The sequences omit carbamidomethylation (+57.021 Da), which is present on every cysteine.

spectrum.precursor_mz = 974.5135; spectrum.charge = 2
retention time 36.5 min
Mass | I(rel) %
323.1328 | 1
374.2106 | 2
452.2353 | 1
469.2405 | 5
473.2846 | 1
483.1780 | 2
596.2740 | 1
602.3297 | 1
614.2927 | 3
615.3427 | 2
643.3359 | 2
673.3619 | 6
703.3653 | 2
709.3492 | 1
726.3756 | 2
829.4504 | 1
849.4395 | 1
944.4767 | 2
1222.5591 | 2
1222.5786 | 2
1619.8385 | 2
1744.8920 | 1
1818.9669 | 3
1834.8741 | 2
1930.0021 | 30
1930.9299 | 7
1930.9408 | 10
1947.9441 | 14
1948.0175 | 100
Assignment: EPNKPIGSYLFSGPTGVGK
Conf.: 90%
Not ruled out: none
PTMs: none
Precursor mass error: +1.2 ppm
Matched intensity: 55%
Bonds covered: 5 of 18
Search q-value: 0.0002
Source protein: ATP-dependent clp protease ATP-binding subunit ClpA (clpA, A0A0H3C9D6)
Organism: Caulobacter vibrioides
Residues the ladder does not order: P2-K4, P5-L10, F11-S12, G13-V17, G18-K19
Assigned peaks:
b3-H2O 323.1328
b4 469.2405
y7 615.3427
y9 849.4395
b17 1744.8920
y18 1818.9669
precursor 1948.0175
Probably co-isolated: QQDQLIDYDGVAEVAQR, charge 2, m/z 974.47; its peaks: y3 374.2106, y4 473.2846, y6 673.3619, b6 726.3756, y8 829.4504, y9 944.4767, y11 1222.5591

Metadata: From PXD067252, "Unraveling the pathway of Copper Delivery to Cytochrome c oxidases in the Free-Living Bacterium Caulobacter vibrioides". The sample material stems from Caulobacter vibrioides NA1000. Conditions of this sample: strain: NA1000; material: whole cells. Protease: trypsin. Acquisition was done on timsTOF Pro.